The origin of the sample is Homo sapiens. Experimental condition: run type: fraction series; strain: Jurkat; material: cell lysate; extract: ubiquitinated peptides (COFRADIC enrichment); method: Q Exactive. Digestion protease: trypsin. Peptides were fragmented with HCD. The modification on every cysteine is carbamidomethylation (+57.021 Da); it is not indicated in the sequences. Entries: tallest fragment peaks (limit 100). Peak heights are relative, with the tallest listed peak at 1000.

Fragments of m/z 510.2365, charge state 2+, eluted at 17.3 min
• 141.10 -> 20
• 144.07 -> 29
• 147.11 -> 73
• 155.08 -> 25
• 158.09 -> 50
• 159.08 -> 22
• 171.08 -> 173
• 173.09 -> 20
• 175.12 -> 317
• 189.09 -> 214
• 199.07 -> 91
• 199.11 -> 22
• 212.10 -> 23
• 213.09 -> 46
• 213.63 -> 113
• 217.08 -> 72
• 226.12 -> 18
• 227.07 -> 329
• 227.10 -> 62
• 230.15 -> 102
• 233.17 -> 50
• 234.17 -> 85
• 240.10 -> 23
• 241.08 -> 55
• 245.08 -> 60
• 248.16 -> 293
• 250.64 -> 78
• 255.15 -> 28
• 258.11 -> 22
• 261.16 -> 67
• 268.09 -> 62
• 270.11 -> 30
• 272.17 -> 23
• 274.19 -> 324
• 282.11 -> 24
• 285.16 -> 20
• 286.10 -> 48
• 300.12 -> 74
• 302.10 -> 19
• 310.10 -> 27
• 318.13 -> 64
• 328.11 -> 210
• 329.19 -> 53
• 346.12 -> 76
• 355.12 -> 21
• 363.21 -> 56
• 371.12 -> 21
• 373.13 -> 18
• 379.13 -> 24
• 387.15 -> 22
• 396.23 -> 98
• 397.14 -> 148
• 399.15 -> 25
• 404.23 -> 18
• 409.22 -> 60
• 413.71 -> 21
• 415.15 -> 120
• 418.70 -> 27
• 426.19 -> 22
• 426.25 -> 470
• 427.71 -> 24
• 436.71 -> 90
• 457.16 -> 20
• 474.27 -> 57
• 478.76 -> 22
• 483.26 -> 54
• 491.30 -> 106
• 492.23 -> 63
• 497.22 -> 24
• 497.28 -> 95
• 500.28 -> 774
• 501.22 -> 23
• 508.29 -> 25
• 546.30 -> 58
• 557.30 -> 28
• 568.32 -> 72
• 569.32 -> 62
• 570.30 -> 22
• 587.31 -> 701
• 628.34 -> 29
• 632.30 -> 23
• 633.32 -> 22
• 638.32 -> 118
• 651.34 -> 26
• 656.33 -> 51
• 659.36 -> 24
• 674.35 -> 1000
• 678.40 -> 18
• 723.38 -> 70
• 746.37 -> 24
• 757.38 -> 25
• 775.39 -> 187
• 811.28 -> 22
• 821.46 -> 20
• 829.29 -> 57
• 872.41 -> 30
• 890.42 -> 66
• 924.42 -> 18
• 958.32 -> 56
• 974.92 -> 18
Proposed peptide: [+42.0106]-SDTSSPEVR, 99%
Mods: acetylation on the N-terminus
Precursor mass error: +1.7 ppm
Cleavages seen: 7 of 8
Organism: Homo sapiens
Observed mass: 1018.458 Da
Assignments:
y1: 175.12
y2: 274.19
y4: 500.28
y4++: 250.64
y5: 587.31
y6: 674.35
y7: 775.39
y8: 890.42
b2: 245.08
b3: 346.12
y1-NH3: 158.09
y4-NH3: 483.26
y5-H2O++: 285.16
y6-H2O: 656.33
y7-H2O: 757.38
y8-H2O: 872.41
y8-H2O++: 436.71
b2-H2O: 227.07
b3-H2O: 328.11
b4-H2O: 415.15
a2: 217.08
a3: 318.13
internal TS-H2O: 171.08
internal TS: 189.09
internal PE-CO: 199.11
internal PE: 227.10